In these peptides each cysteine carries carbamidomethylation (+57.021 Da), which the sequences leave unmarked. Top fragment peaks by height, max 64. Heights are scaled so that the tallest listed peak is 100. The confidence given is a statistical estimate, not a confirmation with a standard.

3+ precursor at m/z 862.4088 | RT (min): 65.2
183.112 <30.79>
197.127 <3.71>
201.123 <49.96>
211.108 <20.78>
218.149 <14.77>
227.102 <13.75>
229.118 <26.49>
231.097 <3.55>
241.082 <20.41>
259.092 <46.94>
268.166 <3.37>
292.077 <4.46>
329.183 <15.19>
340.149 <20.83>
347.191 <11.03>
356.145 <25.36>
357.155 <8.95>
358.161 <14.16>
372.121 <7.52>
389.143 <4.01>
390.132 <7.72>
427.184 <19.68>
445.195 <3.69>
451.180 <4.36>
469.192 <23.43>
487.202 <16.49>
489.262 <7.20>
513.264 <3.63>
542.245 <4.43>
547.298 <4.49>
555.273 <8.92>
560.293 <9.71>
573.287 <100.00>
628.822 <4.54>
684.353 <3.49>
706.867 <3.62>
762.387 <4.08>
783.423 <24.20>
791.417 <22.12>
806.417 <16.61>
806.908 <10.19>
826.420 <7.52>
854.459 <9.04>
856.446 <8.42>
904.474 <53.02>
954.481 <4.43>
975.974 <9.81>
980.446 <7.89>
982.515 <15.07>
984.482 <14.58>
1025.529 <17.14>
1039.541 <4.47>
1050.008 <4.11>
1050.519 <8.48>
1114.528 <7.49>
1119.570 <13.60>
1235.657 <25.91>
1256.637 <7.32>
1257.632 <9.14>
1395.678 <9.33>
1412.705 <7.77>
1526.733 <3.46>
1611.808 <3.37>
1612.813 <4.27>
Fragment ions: 218.149 [y2 +AK], 347.191 [y3 +E], 573.287 [y5 +PE], 783.423 [y7 +PI], 854.459 [y8 +A], 982.515 [y10 +GA], 1119.570 [y11 +H], 560.293 [y11^2+], 1256.637 [y12 +H], 628.822 [y12^2+], 706.867 [y14^2+ +GV], 1611.808 [y16 +AQ], 806.417 [y16^2+], 904.474 [y18^2+ +PV], 984.482 [y19^2+ +C], 1050.008 [y20^2+ +M], 1114.528 [y21^2+ +E], 229.118 [b2 +EV], 358.161 [b3 +E], 487.202 [b4 +E], 329.183 [y3-H2O], 555.273 [y5-H2O], 762.387 [y15-NH3^2+], 975.974 [y19-NH3^2+], 211.108 [b2-H2O], 340.149 [b3-H2O], 469.192 [b4-H2O], 201.123 [a2], 197.127 [int(PV)], 227.102 [int(PE)], 231.097 [int(EE-CO)], 241.082 [int(EE-H2O)], 259.092 [int(EE)], 268.166 [int(PVA)], 292.077 [int(MC)], 356.145 [int(PEE)], 357.155 [int(CPV)], 372.121 [int(EEM-H2O)], 390.132 [int(EEM)], 427.184 [int(PEEA)], 806.908 [y16^2+ iso1], 1050.519 [y20^2+ iso1], 1257.632 [y12 iso1], 1612.813 [y16 iso1]
Proposed peptide: EVEEMCPVAQGVHHGAAPIPEEAK (confidence 99%)
Elemental formula: C110H173N31O37S2
Monoisotopic mass: 2584.2050 Da
Matched intensity: 80%
Observed mass: 2584.205 Da
Order not shown by the fragments: E1-V2, P7-V8, A9-Q10, G11-V12, G15-A16, P18-I19, P20-E21, A23-K24

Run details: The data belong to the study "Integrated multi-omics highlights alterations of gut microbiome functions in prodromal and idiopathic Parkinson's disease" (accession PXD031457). Recorded for this sample: organism: human gut metagenome; material: feces. Protein cleavage by trypsin. Tandem mass spectra were obtained on Q Exactive HF.